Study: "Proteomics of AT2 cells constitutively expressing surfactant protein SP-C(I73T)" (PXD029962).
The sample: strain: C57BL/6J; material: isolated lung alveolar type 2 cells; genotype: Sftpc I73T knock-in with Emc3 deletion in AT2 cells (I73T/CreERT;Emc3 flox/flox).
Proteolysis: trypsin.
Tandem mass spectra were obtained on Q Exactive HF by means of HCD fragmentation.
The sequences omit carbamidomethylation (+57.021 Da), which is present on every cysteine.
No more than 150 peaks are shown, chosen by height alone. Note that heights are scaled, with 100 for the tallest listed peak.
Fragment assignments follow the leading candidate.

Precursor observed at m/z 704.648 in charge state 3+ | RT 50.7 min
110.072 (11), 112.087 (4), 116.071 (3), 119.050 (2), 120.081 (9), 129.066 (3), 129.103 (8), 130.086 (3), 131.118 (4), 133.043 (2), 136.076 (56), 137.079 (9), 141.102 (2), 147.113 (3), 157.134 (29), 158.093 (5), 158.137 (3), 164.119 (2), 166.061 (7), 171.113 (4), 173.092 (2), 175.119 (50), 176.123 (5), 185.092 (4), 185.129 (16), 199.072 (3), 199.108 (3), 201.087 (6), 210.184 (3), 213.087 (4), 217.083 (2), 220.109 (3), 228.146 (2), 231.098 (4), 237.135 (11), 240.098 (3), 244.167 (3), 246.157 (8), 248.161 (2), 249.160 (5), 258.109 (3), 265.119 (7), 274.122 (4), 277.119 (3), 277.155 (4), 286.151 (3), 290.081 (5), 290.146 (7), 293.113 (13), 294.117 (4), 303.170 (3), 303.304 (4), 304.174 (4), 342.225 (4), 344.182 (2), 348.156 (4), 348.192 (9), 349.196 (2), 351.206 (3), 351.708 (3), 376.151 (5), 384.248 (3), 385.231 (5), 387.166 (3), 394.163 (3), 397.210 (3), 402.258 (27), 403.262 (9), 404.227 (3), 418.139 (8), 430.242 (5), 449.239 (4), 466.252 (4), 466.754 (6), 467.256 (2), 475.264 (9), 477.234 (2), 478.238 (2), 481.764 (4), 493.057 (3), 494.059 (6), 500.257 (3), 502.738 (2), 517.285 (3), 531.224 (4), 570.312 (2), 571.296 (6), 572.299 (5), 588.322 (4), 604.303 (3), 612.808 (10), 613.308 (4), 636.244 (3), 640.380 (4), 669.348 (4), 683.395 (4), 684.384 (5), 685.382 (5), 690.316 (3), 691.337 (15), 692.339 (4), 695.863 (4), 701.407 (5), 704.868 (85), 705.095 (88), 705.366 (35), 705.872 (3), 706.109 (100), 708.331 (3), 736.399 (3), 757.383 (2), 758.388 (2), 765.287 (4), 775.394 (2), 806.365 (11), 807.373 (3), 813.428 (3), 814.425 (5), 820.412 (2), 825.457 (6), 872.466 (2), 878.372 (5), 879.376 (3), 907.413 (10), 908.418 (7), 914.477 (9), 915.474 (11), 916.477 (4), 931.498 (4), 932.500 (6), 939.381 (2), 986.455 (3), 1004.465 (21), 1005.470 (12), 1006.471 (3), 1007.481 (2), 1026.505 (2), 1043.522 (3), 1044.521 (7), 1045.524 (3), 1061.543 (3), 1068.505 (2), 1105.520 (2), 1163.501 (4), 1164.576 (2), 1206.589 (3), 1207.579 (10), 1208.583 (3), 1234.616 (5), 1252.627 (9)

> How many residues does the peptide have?
18 residues in total.

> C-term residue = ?
Arginine, R.

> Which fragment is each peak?
175.119: y1
404.227: y3
475.264: y4
604.303: y5
691.337: y6
806.365: y7
907.413: y8
1004.465: y9
502.738: y9^2
1105.520: y10
274.122: b2
531.224: b4
878.372: b7
158.093: y1-NH3
286.151: y2-NH3
986.455: y9-H2O
348.156: int. FEA
418.139: int. CEQ
112.087: imm. R-NH3
120.081: imm. F
133.043: imm. C(cam)
176.123: y1 iso1
692.339: y6 iso1
807.373: y7 iso1
879.376: b7 iso1
908.418: y8 iso1
1005.470: y9 iso1
1006.471: y9 iso2
1007.481: y9 iso3

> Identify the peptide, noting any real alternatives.
ICEQFEAETPTDSEATQR 0.99